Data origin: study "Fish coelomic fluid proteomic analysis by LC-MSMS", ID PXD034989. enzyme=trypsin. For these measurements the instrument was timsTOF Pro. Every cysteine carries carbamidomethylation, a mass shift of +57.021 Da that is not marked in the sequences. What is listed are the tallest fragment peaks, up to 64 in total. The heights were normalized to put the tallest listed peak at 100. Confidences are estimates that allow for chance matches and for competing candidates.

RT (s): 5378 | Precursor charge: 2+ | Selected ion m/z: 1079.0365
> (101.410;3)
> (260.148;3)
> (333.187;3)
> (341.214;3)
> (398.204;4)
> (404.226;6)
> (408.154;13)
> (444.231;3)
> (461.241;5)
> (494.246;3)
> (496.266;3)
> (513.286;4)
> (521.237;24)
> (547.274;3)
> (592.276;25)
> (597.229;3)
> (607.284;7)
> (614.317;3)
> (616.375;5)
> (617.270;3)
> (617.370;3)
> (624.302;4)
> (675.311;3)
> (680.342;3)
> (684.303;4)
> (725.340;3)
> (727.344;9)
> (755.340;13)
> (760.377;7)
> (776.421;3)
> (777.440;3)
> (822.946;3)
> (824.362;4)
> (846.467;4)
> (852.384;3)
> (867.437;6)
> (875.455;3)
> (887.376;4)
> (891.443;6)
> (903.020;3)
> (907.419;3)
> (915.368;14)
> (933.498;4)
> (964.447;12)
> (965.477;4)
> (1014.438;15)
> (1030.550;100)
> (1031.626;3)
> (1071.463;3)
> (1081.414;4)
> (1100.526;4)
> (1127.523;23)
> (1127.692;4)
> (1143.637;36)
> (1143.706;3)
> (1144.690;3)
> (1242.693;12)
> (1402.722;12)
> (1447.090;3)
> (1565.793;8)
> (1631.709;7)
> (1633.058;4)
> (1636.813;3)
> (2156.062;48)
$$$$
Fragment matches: 333.19 [y3+ +ASR], 404.23 [y4+ +A], 616.38 [y6+ +VL], 846.47 [y8+ +ET], 933.50 [y9+ +S], 1030.55 [y10+ +P], 1143.64 [y11+ +L], 1242.69 [y12+ +V], 1402.72 [y13+ +C], 1565.79 [y14+ +Y], 1636.81 [y15+ +A], 875.46 [y16++ +L], 408.15 [b3+ +MEF], 521.24 [b4+ +L], 592.28 [b5+ +A], 755.34 [b6+ +Y], 915.37 [b7+ +C], 1014.44 [b8+ +V], 1127.52 [b9+ +L], 727.34 [a6+], 887.38 [a7+], 461.24 [int(EFLA)]
Ranking: {"MEFLAYCVLPSETVLAASR": "secure"}
Mods: only the fixed ones
Formula: C96H153N23O29S2
Precursor mass error: -2.9 ppm
Intensity explained: 62%
Residues whose order the peaks leave open: M1-F3, E12-T13, V14-L15, A17-R19